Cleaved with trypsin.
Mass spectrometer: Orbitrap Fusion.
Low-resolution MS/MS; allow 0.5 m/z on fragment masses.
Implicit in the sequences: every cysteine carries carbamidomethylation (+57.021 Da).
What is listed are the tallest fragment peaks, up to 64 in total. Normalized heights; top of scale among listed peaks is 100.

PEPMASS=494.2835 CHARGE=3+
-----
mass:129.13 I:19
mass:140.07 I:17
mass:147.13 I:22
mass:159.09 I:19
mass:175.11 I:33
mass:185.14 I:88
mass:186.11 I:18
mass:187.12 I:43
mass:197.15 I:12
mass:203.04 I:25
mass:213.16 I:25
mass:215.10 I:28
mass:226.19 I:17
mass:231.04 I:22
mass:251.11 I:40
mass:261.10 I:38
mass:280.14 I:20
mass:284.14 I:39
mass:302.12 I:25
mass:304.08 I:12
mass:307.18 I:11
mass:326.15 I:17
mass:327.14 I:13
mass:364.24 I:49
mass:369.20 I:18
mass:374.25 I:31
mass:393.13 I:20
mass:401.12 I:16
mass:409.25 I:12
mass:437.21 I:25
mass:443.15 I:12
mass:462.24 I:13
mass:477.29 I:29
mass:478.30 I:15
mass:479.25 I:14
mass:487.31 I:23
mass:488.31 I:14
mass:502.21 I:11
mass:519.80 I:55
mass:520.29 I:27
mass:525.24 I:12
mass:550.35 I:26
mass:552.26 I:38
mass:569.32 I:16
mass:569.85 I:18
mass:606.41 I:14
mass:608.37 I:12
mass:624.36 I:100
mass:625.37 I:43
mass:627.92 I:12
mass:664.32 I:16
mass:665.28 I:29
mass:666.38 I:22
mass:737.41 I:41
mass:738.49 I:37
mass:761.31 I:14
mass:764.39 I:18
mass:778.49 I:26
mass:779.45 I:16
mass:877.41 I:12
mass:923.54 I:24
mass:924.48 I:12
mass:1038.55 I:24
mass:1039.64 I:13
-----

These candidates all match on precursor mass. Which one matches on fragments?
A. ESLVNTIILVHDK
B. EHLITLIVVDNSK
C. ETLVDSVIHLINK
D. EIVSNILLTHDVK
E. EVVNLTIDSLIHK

The answer is C, ETLVDSVIHLINK.

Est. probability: 99%
Peak annotations: y1 (147.13), a2 (203.04), b2 (231.04), y2 (261.10), b3-H2O (326.15), y6++ (369.20), y3 (374.25), b4 (443.15), y8++ (462.24), y4 (487.31), y9++ (519.80), y10++ (569.32), y5 (624.36), y5 isotope (625.37), y6 (737.41), y8 (923.54), y8 isotope (924.48), y9 (1038.55), y9 isotope (1039.64)